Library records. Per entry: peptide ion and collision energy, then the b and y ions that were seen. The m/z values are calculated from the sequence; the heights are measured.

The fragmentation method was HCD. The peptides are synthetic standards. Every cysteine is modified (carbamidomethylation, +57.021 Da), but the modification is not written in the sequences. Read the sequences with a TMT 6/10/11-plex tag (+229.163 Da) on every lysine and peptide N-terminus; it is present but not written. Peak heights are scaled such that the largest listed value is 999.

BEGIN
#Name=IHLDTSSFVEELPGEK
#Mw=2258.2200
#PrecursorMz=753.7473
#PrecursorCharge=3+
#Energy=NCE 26
# mz;intensity;assignment
1600.842;30;b12
1487.758;20;b11
1229.673;40;b9
1130.604;40;b8
1129.630;10;y8
1030.562;40;y7
983.536;20;b7
901.519;30;y6
896.504;10;b6
809.472;10;b5
800.925;90;b12²⁺
772.477;70;y5
744.383;669;b11²⁺
708.424;20;b4
679.861;340;b10²⁺
659.393;999;y4
615.340;180;b9²⁺
593.397;10;b3
565.806;120;b8²⁺
562.340;70;y3
505.318;20;y2
492.272;60;b7²⁺
448.756;20;b6²⁺
386.742;40;y5²⁺
376.276;80;y1
330.200;270;y4²⁺
END

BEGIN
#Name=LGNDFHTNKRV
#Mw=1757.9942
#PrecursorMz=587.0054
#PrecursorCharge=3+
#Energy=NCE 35
# mz;intensity;assignment
846.536;50;y5
776.414;110;b5
743.414;50;b9²⁺
708.881;160;y10²⁺
680.370;10;y9²⁺
629.346;779;b4
623.349;20;y8²⁺
565.835;999;y7²⁺
514.319;40;b3
507.764;40;b7²⁺
492.301;60;y6²⁺
457.240;50;b6²⁺
423.772;30;y5²⁺
400.276;20;b2
373.248;20;y4²⁺
343.254;90;b1
END

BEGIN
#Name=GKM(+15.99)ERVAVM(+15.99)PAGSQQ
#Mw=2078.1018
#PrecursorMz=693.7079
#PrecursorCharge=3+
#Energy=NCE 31
# mz;intensity;assignment
967.024;400;b14²⁺
920.528;50;b4
902.994;549;b13²⁺
859.478;400;b12²⁺
830.968;450;b11²⁺
746.923;699;b9²⁺
673.405;350;b8²⁺
623.871;50;b7²⁺
538.818;50;b5²⁺
419.188;100;y4
362.167;100;y3
275.135;200;y2
147.076;999;y1
END

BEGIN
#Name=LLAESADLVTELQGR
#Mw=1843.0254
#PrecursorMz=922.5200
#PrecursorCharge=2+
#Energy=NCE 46
# mz;intensity;assignment
1501.786;20;y14
1388.702;20;y13
1317.664;10;y12
1188.622;40;y11
1141.667;10;b9
1101.590;10;y10
1042.598;80;b8
1030.553;20;y9
929.514;539;b7
915.526;230;y8
814.487;40;b6
802.442;40;y7
743.450;120;b5
703.373;60;y6
656.418;280;b4
602.326;60;y5
527.375;290;b3
473.283;300;y4
456.338;509;b2
360.199;110;y3
343.254;999;b1
232.140;140;y2
175.119;350;y1
END

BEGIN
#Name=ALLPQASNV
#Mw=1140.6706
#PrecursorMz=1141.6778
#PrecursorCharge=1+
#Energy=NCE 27
# mz;intensity;assignment
1024.599;80;b8
910.556;100;b7
841.478;20;y8
823.524;160;b6
752.487;120;b5
728.394;80;y7
624.428;20;b4
615.310;460;y6
527.375;999;b3
414.291;240;b2
301.207;50;b1
END

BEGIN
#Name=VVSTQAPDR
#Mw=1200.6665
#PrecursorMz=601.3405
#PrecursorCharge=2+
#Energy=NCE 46
# mz;intensity;assignment
873.442;70;y8
774.374;70;y7
744.445;90;b5
616.387;130;b4
515.339;180;b3
458.236;70;y4
428.307;190;b2
387.199;80;y3
329.239;390;b1
175.119;999;y1
END

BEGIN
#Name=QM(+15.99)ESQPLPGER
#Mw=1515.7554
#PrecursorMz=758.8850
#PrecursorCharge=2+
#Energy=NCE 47
# mz;intensity;assignment
1213.608;21;b9
1012.506;64;y9
883.463;181;y8
849.397;53;b5
796.431;64;y7
721.339;32;b4
668.373;244;y6
634.307;53;b3
571.320;85;y5
505.264;42;b2
458.236;584;y4
361.183;64;y3
358.229;723;b1
304.162;64;y2
175.119;999;y1
END

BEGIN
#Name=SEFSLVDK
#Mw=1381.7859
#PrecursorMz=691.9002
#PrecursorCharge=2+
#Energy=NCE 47
# mz;intensity;assignment
1007.525;100;b7
937.556;50;y6
892.498;80;b6
793.429;260;b5
790.487;80;y5
703.455;80;y4
680.345;779;b4
593.313;450;b3
590.371;200;y3
491.303;290;y2
446.245;949;b2
376.276;999;y1
317.202;569;b1
END